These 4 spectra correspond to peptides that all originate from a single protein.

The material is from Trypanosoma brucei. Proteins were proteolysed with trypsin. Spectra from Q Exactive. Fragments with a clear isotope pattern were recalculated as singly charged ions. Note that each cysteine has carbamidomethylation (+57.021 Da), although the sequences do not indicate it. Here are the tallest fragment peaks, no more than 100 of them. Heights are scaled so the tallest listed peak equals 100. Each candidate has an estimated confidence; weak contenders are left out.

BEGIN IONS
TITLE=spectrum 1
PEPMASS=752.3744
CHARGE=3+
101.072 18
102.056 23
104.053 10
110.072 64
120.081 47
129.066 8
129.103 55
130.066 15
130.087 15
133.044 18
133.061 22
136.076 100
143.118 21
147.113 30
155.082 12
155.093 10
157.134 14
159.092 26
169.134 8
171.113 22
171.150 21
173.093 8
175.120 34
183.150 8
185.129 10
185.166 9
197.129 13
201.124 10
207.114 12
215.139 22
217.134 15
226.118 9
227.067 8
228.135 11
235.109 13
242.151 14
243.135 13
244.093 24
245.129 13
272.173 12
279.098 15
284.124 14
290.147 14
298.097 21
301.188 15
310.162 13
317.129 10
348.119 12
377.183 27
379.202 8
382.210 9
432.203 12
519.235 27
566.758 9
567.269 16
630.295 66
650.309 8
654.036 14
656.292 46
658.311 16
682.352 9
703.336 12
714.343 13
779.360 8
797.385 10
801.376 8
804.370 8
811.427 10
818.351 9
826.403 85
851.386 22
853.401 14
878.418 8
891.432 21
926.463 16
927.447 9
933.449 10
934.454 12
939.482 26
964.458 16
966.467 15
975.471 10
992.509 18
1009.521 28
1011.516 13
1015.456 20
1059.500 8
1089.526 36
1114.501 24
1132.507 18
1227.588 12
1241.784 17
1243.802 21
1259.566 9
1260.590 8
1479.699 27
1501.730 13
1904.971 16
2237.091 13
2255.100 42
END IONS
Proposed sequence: HCGVIFSTETLALGIHSPCR, 99%
Matched peaks:
E immonium	102.056
H immonium	110.072
F immonium	120.081
C(cam) immonium	133.044
y1	175.120
internal ALG	242.151
b2	298.097
internal CGV	317.129
y3	432.203
y4	519.235
b10++	566.758
b5	567.269
y5	656.292
b6	714.343
b7	801.376
y7	826.403
y8	939.482
y9-H2O	992.509
b10-H2O	1114.501
b10	1132.507
b11-H2O	1227.588
p	2255.100

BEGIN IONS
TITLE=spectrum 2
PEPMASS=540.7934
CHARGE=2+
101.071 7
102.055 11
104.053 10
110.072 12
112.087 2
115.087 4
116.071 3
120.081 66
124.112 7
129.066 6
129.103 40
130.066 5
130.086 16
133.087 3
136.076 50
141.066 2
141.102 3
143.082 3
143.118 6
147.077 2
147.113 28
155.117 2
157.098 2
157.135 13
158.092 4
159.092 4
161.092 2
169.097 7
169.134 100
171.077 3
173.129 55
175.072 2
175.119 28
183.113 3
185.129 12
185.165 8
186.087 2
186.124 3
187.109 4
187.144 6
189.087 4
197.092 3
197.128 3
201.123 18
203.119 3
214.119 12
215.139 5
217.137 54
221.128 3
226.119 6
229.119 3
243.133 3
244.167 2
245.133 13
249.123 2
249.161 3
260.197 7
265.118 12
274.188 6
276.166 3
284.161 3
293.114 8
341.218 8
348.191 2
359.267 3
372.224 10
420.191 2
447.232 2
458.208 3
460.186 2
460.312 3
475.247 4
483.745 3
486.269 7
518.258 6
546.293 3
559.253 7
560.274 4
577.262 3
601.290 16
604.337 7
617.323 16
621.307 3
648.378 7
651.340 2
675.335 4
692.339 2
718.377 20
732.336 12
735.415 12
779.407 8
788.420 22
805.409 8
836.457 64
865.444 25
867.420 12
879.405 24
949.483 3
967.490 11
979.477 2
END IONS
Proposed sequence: LMTSGMTVIK, 99%
Matched peaks:
M immonium	104.053
y1-H2O	129.103
y1-NH3	130.086
y1	147.113
a2	217.137
b2	245.133
y2	260.197
y3	359.267
y4	460.312
y9-H2O++	475.247
y6	648.378
y7-NH3	718.377
y7	735.415
y8	836.457
y9-H2O	949.483
y9	967.490

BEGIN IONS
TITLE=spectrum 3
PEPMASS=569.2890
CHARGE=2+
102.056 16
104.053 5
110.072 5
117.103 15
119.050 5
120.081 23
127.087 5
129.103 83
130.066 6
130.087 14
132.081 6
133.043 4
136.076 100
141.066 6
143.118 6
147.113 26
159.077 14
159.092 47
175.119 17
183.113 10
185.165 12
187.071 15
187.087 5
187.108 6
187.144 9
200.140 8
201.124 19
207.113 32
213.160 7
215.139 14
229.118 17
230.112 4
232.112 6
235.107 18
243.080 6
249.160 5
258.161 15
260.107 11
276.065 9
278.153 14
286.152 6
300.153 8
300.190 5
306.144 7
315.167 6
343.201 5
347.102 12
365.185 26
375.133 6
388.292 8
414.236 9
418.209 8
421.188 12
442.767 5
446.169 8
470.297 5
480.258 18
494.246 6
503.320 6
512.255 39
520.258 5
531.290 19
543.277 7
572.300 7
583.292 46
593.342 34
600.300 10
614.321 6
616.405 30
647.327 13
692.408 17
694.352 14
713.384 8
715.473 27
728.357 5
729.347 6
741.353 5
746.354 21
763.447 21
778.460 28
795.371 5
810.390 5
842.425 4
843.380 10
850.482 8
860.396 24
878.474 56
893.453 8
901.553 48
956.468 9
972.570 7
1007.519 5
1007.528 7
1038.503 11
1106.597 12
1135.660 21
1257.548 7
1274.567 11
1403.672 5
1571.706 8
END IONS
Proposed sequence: VCDAVLSAFR, 99%
Matched peaks:
F immonium	120.081
C(cam) immonium	133.043
y1	175.119
a2	232.112
b2	260.107
b3	375.133
b4	446.169
y4	480.258
y5	593.342
y6	692.408
y7	763.447
y8	878.474
y9	1038.503

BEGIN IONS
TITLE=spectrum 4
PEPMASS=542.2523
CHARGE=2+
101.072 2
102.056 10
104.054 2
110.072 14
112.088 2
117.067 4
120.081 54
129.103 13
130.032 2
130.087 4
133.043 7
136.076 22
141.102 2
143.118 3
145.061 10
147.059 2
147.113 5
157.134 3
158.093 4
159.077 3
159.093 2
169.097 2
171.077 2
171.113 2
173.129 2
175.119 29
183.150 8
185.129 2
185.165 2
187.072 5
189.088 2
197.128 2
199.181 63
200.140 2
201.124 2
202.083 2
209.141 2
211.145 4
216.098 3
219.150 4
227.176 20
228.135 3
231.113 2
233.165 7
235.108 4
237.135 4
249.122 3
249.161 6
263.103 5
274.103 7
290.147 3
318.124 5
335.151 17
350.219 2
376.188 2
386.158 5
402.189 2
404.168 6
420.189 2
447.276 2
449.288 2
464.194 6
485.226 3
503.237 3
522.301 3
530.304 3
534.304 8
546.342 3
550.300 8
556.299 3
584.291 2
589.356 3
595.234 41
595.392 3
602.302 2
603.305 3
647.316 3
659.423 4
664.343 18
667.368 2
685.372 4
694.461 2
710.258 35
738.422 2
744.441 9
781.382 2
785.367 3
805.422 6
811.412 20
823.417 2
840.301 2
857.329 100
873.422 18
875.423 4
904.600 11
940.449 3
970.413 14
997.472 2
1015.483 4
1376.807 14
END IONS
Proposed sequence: LLFDMECR, 99%
Matched peaks:
E immonium	102.056
M immonium	104.054
R-NH3 immonium	112.088
F immonium	120.081
C(cam) immonium	133.043
y1-NH3	158.093
y1	175.119
a2	199.181
b2	227.176
internal FD-CO	235.108
internal FD	263.103
y2-NH3	318.124
y2	335.151
internal LFD	376.188
y3	464.194
y4	595.234
b5-H2O	602.302
y5	710.258
y6-NH3	840.301
y6	857.329
y7	970.413

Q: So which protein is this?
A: ATP-dependent DEAD/H RNA helicase, putative (Tb03.48O8.220, Q582X2).